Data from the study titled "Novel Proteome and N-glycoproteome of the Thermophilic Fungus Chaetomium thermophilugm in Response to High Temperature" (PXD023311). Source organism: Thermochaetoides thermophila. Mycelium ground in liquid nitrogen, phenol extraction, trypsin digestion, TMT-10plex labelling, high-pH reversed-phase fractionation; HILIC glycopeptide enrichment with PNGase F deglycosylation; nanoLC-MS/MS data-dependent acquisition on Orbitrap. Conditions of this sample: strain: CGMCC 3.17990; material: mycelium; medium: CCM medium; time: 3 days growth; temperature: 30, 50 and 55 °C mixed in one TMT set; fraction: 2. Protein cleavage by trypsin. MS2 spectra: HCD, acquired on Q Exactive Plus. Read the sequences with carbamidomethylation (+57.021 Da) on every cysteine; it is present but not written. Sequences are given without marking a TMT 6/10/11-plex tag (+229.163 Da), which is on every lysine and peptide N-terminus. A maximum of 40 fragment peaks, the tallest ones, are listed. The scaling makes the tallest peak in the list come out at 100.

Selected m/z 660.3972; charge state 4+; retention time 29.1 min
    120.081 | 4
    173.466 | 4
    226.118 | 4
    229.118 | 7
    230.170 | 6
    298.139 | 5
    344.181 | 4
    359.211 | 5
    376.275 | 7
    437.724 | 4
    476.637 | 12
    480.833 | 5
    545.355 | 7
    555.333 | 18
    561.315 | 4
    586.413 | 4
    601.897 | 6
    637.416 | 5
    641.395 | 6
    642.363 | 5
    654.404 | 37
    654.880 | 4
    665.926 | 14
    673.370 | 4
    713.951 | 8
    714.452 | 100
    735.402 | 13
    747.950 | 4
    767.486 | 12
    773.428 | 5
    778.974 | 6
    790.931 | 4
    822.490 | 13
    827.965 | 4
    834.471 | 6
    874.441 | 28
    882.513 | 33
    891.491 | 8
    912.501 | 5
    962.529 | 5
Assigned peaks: [(376.28, "y1+ +K"), (480.83, "y4++ +NLK"), (545.36, "y5++ +E"), (601.90, "y6++ +L"), (637.42, "y7++ +A"), (665.93, "y8++ +G"), (714.45, "y9++ +P"), (476.64, "y9+++"), (778.97, "y10++ +E"), (822.49, "y11++ +S"), (359.21, "b1+ +E"), (555.33, "b3+ +PV"), (654.40, "b4+ +V"), (767.49, "b5+ +I"), (882.51, "b6+ +D"), (226.12, "int. PGA"), (229.12, "int. ID"), (230.17, "tag ion")]
Leading candidate: EPVVIDLSEPGALENLKK (confidence 99%)
PTMs: only the fixed ones
Elemental formula: C111[13C]12H207N24[15N]3O35
Calculated mass: 2637.5562 Da
Share of listed intensity explained: 68%
Bond coverage: 14 of 17
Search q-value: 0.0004
Protein match: Rho GDP-dissociation inhibitor-like protein (CTHT_0036910, G0S7N0)
Protein positions: 100-117
Organism: Chaetomium thermophilum
Order not fixed by the main ion series: P2-V3, N15-K17